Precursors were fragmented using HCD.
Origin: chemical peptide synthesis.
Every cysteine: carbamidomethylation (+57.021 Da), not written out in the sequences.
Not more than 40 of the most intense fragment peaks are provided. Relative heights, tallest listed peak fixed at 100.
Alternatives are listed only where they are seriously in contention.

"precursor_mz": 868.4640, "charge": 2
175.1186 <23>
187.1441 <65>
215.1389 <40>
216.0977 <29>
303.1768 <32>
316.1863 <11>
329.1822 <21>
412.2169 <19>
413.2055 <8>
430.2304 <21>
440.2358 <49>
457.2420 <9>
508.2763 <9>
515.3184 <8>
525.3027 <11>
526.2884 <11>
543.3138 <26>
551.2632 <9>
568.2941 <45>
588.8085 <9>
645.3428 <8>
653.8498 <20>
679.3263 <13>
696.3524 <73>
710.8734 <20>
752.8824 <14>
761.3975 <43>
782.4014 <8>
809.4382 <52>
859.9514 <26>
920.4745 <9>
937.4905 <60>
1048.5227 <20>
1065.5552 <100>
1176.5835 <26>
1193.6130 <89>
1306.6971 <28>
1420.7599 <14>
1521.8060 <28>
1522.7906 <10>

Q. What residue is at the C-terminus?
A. Arginine, written R.

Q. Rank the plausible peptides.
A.
#1 TITNLQQQIQQHQR | confident

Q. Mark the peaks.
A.
175.1186	y1
187.1441	a2
215.1389	b2
216.0977	int. TN
303.1768	y2
316.1863	b3
329.1822	int. ITN
412.2169	b4-H2O
413.2055	b4-NH3
430.2304	b4
440.2358	y3
457.2420	int. TNLQ
515.3184	a5
525.3027	b5-H2O
526.2884	b5-NH3
543.3138	b5
551.2632	y4-NH3
568.2941	y4
645.3428	y10-NH3++
653.8498	y10++
679.3263	y5-NH3
696.3524	y5
710.8734	y11++
752.8824	y12-NH3++
761.3975	y12++
782.4014	b7-NH3
809.4382	y6
859.9514	precursor-NH3++
920.4745	y7-NH3
937.4905	y7
1048.5227	y8-NH3
1065.5552	y8
1176.5835	y9-NH3
1193.6130	y9
1306.6971	y10

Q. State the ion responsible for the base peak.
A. The peak at m/z 1065.5552 comes from y8, that is, the last 8 residues (QQIQQHQR), charge 1+.

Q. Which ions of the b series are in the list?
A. b2, b3, b4 and b5.